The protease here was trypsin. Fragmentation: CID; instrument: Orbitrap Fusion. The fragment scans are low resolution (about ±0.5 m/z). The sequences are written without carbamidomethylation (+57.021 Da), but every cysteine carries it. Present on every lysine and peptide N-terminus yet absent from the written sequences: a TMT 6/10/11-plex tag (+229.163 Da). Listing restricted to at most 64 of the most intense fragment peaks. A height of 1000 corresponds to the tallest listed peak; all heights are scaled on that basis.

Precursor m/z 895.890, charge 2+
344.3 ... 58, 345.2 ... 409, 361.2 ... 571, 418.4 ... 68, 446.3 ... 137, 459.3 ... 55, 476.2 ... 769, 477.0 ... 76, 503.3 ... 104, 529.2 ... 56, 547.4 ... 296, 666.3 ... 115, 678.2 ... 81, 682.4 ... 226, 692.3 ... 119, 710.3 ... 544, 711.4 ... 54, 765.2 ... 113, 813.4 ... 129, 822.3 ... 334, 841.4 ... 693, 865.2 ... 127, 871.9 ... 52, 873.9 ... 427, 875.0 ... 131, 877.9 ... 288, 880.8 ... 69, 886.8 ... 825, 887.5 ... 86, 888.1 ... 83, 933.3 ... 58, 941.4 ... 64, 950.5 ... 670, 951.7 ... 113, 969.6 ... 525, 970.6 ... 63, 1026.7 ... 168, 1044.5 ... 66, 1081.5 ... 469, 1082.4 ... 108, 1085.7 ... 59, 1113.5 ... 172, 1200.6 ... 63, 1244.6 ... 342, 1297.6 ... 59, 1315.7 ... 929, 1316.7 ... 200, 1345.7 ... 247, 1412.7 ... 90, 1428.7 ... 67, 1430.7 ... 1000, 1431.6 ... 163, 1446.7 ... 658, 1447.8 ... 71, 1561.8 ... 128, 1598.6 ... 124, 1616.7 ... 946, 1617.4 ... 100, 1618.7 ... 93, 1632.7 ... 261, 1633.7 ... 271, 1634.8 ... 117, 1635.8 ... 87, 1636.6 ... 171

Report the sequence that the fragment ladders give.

The precursor ion (m/z 895.890, charge 2+) has a neutral mass of 1789.765 Da.

y ladder, read from the C-terminal end, beginning with water plus a proton (19.018):
y 361.2: +342.2 = a gap that may be R + W (this step gives no order)
y 476.2: +115.0 = D
y 822.3: +346.1 = a gap that may be C(+57.02) + W (this step gives no order)
y 950.5: +128.2 = a gap that may be Q, or A + G (this step gives no order)
y 1081.5: +131.0 = M
y 1244.6: +163.1 = Y
y 1345.7: +101.1 = T
y 1446.7: +101.0 = T
MH+ minus the last y ion: 344.1 = D with the terminal +229.16

From the N-terminus, the b series, with one proton (1.007) as its origin:
b1 345.2: +344.2 = D with the terminal +229.16
b2 446.3: +101.1 = T
b3 547.4: +101.1 = T
b4 710.3: +162.9 = Y
b5 841.4: +131.1 = M
b 969.6: +128.2 = a gap that may be Q, or A + G (this step gives no order)
b 1113.5: +143.9 = a gap that may be G + S (this step gives no order)
b 1200.6: +87.1 = S
b 1315.7: +115.1 = D
b 1430.7: +115.0 = D
b 1616.7: +186.0 = a gap that may be W, or A + D, or E + G, or S + V (this step gives no order)
Delta mass, final b ion to full peptide (MH+ minus water): 156.1 = R

These steps get as far as DTTYM(128.2 Da)(143.9 Da)SDD(186.0 Da)R, leaving the gaps open.

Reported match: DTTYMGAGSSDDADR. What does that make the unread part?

The gap of 128.2 is GA, calculated 128.059.
The gap of 143.9 is GS, calculated 144.053.
The gap of 186.0 is AD, calculated 186.064.
Whole peptide: calculated 1789.763 Da, measured 1789.765.

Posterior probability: 0.99
Marked peaks: b12 1430.7; b14 1616.7; b11 1315.7; p-H2O^2 886.8; y4 476.2; b5 841.4; y10 950.5; y14 1446.7; y3 361.2; b4 710.3; b7 969.6; y11 1081.5; b1 345.2; y12 1244.6; y8 822.3; b3 547.4; y13 1345.7; a4 682.4; b11+i 1316.7; b9 1113.5; b12+i 1431.6; b2 446.3; b4-H2O 692.3; y11+i 1082.4; b12-H2O 1412.7; y4+i 477.0; y14+i 1447.8; a2 418.4; y14-H2O 1428.7; b10 1200.6; b7+i 970.6; a9 1085.7; b11-H2O 1297.6; y10-NH3 933.3; y3-NH3 344.3; y4-NH3 459.3; b4+i 711.4